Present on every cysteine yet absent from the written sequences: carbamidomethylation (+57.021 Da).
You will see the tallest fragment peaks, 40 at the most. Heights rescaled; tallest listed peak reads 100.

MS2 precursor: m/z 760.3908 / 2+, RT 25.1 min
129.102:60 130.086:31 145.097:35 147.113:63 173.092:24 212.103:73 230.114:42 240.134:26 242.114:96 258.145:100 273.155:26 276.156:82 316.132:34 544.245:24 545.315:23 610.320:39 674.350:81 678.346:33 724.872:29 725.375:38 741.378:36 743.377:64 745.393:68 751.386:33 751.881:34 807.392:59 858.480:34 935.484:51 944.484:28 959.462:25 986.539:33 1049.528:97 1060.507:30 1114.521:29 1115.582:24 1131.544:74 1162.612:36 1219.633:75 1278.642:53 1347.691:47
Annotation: 147.113 = y1, 276.156 = y2, 678.346 = y5, 807.392 = y6, 935.484 = y7, 1049.528 = y8, 1162.612 = y9, 1219.633 = y10, 610.320 = y10^2, 1347.691 = y12, 674.350 = y12^2, 724.872 = y13^2, 173.092 = b2, 230.114 = b3, 1060.507 = b10, 1131.544 = b11, 129.102 = y1-H2O, 130.086 = y1-NH3, 258.145 = y2-H2O, 212.103 = b3-H2O, 1114.521 = b11-NH3, 145.097 = a2, 751.386 = parent-H2O^2, 751.881 = parent-NH3^2, 725.375 = y13^2 iso1
Putative IDs:
- ATGAGLNKEW[+31.9898]AIEK (90%)
PTMs: dioxidation on W10 | Precursor mass error: -0.5 ppm | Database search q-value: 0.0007 | Protein: Hypothetical lipoprotein (Fjoh_1393, A5FK44) | Location: 439-452 | Neutral mass: 1518.767 Da | Residues whose order the peaks leave open: none

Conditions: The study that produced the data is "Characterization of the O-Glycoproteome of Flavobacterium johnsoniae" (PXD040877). Species sampled: Flavobacterium johnsoniae UW101. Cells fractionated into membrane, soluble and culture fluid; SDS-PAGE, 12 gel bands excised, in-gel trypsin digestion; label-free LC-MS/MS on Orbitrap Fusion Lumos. Sample conditions: strain: UW101; extract: SDS-PAGE gel bands, trypsin digest. Proteins were subjected to digestion with trypsin. MS/MS acquired on Orbitrap Fusion Lumos.